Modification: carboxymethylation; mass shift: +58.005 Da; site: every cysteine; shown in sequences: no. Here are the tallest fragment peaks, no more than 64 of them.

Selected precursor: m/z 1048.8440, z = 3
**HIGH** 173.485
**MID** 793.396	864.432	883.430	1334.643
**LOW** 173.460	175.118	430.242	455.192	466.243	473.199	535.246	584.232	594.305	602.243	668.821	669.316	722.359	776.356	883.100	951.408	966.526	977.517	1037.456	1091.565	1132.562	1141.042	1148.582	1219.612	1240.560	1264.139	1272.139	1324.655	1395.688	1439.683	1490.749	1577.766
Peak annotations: 175.118: y1 +R, 466.243: y3 +YQ, 594.305: y4 +Q, 722.359: y5 +Q, 793.396: y6 +A, 864.432: y7 +A, 977.517: y8 +I, 1091.565: y9 +N, 1148.582: y10 +G, 1219.612: y11 +A, 1334.643: y12 +D, 1490.749: y14 +GV, 1577.766: y15 +S, 1272.139: y23^2, 473.199: b5, 602.243: b6 +E, 1439.683: b13, 1141.042: b22^2, 776.356: y6-NH3, 455.192: b5-H2O, 584.232: b6-H2O
Candidates:
1) ESGQAEPLQKEELQSGVDAGNIAAQQYQR (confidence 99%)
Mods: none | Chemical formula: C131H210N40O50 | Monoisotopic mass: 3143.5119 Da | Bonds covered: 16 of 28 | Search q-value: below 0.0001 | Neutral mass: 3143.510 Da | Residues whose order the peaks leave open: E1-A5, P7-L13, G16-V17, Y27-Q28

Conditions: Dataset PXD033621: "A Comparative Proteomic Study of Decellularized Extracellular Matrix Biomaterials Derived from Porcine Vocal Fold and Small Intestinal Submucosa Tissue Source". The sample analysed here came from Sus scrofa. Sample details: material: vocal fold; treatment: native (not decellularized). Digest: trypsin. The mass spectrometer used for acquisition was Orbitrap Fusion.